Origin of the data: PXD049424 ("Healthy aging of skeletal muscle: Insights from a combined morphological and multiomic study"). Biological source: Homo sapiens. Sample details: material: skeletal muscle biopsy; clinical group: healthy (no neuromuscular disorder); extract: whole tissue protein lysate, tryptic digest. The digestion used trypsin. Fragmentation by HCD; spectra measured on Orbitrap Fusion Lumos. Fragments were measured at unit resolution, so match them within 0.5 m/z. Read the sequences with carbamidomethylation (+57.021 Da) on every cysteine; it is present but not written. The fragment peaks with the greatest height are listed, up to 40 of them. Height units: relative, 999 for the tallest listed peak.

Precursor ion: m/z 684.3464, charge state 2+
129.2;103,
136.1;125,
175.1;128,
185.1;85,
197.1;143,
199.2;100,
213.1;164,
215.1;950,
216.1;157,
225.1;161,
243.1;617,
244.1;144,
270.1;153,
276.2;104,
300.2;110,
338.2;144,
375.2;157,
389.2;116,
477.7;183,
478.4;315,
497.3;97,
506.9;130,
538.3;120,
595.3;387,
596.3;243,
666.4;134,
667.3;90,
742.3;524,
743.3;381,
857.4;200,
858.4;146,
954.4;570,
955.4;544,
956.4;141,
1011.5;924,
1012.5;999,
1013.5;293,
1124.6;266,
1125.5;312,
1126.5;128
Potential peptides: not identified